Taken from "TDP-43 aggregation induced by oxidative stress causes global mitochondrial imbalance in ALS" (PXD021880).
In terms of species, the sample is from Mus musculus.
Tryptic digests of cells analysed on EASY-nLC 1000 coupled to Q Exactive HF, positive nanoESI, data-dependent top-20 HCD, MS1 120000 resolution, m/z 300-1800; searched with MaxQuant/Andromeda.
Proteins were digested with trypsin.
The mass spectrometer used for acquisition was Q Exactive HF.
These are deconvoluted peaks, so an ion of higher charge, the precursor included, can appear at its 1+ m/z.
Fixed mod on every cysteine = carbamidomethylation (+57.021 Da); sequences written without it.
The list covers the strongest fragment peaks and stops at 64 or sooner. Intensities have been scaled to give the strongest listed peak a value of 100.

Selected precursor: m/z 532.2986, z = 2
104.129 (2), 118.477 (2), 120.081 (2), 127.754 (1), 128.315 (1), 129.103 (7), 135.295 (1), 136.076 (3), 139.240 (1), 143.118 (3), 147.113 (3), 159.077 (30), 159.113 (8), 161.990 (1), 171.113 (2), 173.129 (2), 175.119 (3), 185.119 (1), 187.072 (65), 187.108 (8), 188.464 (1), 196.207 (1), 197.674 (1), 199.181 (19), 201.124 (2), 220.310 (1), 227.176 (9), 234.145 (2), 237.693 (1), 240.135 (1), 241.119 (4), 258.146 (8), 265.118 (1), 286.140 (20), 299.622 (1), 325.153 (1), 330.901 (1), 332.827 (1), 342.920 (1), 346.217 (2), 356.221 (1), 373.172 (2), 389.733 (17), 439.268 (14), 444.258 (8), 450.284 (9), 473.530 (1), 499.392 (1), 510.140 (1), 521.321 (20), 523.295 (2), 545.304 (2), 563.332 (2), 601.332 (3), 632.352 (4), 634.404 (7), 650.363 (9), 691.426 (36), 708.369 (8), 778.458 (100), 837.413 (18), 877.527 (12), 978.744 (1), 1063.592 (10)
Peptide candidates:
- DAVSGLAFRK	firm
PTMs: none
Elemental formula: C47H78N14O14
Monoisotopic mass: 1062.5822 Da
Matched intensity: 75%
From protein: U3 small nucleolar RNA-interacting protein 2 (Rrp9, Q91WM3)
Precursor neutral mass: 1062.583 Da
Residues whose order the peaks leave open: D1-A2, F8-R9
What each peak is: 120.081 -> Imm-F; 129.103 -> y1-H2O+; 143.118 -> internal AV-CO; 147.113 -> y1+; 159.077 -> a2+; 159.113 -> internal VS-CO; 171.113 -> internal AV; 187.072 -> b2+; 187.108 -> internal VS; 258.146 -> a3+; 286.140 -> b3+; 346.217 -> y6++; 373.172 -> b4+; 389.733 -> y7++; 439.268 -> y8++; 450.284 -> y3+; 521.321 -> y4+; 523.295 -> precursor-H2O++; 634.404 -> y5+; 691.426 -> y6+; 778.458 -> y7+; 877.527 -> y8+; 1063.592 -> precursor+